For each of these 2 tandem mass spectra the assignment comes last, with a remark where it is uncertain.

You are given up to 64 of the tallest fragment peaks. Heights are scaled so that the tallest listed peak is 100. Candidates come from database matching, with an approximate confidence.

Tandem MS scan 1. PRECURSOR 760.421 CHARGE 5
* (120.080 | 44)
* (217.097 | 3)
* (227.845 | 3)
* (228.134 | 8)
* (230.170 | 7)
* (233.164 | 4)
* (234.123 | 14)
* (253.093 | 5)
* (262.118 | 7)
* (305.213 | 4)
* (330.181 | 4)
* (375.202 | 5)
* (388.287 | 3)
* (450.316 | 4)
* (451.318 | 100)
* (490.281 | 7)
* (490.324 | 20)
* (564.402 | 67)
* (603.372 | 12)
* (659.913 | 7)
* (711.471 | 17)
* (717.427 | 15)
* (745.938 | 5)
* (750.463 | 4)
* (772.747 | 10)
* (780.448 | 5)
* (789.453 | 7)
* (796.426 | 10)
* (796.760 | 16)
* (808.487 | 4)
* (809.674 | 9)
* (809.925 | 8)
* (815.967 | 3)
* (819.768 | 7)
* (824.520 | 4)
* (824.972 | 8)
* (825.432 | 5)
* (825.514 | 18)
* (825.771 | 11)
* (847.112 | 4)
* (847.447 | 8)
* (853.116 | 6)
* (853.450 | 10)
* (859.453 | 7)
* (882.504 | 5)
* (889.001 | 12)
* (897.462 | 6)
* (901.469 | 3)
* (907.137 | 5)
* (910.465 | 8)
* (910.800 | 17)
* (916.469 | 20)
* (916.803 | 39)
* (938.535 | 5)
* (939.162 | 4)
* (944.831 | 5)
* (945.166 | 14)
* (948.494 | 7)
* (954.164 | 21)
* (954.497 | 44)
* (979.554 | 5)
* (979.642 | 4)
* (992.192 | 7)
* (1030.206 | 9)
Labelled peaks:
451.318 → y1 +K[TMTpro]
564.402 → y2 +I
711.471 → y3 +F
825.514 → y4 +N
979.642 → b3 +[TMTpro]-K[TMTpro]IE
490.324 → b3^2
603.372 → b5^2 +PE
659.913 → b6^2 +L
717.427 → b7^2 +D
745.938 → b8^2 +G
789.453 → b9^2 +S
824.972 → b10^2 +A
889.001 → b11^2 +Q
938.535 → b12^2 +V
772.747 → b16^3
796.426 → b17^3 +A
825.432 → b18^3 +S
897.462 → b20^3 +TN[Deamidated]
916.469 → b21^3 +G
954.164 → b22^3 +L
808.487 → y4-NH3
859.453 → y13-NH3^2
780.448 → b9-H2O^2
815.967 → b10-H2O^2
228.134 → internal QV
234.123 → internal NF-CO
253.093 → internal HD
262.118 → internal NF
375.202 → internal INF
120.080 → imm(F)
305.213 → tag ion
796.760 → b17^3 isotope
825.771 → b18^3 isotope
916.803 → b21^3 isotope
954.497 → b22^3 isotope
Proposed sequence: [TMTpro]-K[TMTpro]IEPELDGSAQVTSHDASTN[Deamidated]GLINFIK[TMTpro]
Est. probability: 0.70
Competing matches: -
Measured neutral mass: 3797.069 Da

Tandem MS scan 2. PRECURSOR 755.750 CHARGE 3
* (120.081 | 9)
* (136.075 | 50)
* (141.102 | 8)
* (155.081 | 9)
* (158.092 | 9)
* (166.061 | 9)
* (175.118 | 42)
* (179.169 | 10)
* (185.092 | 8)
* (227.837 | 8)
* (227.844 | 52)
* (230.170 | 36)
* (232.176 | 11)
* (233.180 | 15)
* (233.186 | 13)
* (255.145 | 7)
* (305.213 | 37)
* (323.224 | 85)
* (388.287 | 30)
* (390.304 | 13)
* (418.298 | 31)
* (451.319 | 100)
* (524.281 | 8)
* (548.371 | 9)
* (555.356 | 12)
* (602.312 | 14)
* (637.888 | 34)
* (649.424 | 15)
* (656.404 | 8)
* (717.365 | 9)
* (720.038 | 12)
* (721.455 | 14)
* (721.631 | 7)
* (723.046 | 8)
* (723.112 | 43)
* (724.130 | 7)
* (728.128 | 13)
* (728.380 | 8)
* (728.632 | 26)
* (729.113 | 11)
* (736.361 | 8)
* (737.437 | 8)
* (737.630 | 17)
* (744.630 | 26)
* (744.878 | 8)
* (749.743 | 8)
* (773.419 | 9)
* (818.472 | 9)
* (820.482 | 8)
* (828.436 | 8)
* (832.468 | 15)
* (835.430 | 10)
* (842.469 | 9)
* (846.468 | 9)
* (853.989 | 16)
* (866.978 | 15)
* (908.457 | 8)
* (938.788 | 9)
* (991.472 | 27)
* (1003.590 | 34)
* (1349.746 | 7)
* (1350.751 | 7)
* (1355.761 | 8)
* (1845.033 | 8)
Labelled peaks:
451.319 → y1 +K[TMTpro]
602.312 → y2 +C[Trioxidation]
991.472 → y5 +PYE
418.298 → b1 +[TMTpro]-I
555.356 → b2 +H
656.404 → b3 +T
842.469 → b5 +GE
637.888 → b6^2 +K[TMTpro]
832.468 → b9^2 +PYE
390.304 → a1
749.743 → prec-H2O^3
136.075 → imm(Y)
305.213 → tag ion
Proposed sequence: [TMTpro]-IHTGEK[TMTpro]PYEC[Trioxidation]K[TMTpro]
Est. probability: 0.45
Competing matches: [TMTpro]-LHTGEK[TMTpro]PYEC[Trioxidation]K[TMTpro] - 0.45
I/L variants: identical fragment masses.
Measured neutral mass: 2264.228 Da

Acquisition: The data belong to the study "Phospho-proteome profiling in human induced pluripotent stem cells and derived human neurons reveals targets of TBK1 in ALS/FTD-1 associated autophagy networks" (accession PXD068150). The biological material was derived from Homo sapiens. The sample: method: TMTpro 18-plex, Orbitrap HCD MS2. Digestion of the proteins employed trypsin. Fragmentation method: HCD.